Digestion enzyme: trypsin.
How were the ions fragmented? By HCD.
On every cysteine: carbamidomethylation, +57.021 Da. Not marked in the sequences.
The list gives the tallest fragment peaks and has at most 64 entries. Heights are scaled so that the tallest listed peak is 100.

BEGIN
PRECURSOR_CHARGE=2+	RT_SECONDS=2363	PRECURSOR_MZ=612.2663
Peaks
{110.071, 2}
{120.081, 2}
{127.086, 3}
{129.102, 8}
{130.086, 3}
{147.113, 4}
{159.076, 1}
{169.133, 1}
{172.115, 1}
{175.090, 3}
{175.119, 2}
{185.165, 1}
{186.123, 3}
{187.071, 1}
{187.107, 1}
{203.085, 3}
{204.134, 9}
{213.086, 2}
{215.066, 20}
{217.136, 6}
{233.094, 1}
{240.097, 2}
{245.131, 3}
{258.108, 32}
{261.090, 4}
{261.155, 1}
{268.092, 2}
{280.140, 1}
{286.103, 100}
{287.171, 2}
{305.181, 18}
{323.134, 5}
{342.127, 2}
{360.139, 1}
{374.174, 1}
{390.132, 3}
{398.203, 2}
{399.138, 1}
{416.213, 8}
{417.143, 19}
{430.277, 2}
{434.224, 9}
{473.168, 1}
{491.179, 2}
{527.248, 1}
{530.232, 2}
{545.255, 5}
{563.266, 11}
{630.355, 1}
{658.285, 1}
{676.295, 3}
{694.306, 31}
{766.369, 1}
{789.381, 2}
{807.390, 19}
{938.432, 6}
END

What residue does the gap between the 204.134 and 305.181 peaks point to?
The step is 101.047; threonine (T) has residue mass 101.048 and matches it.

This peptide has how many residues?
It contains 11 residues.

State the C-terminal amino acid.
Lysine (K).

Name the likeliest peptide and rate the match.
* (+42.01)-GDAMIMEETGK, 99%

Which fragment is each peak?
y1-H2O+ (129.102), y1-NH3+ (130.086), y1+ (147.113), internal TG (159.076), internal AM-CO (175.090), y2-H2O+ (186.123), a2+ (187.071), y2-NH3+ (187.107), internal AM (203.085), y2+ (204.134), b2+ (215.066), internal MI-CO (217.136), internal ME-CO (233.094), internal MI (245.131), a3+ (258.108), internal ME (261.090), b3-H2O+ (268.092), b3+ (286.103), y3-H2O+ (287.171), y3+ (305.181), internal EET-H2O (342.127), internal EET (360.139), internal IME (374.174), internal MEE (390.132), y4-H2O+ (416.213), b4+ (417.143), y4+ (434.224), internal MEET (491.179), b5+ (530.232), y5-H2O+ (545.255), y5+ (563.266), y6-H2O+ (676.295), y6+ (694.306), y7-H2O+ (789.381), y7+ (807.390), y8+ (938.432)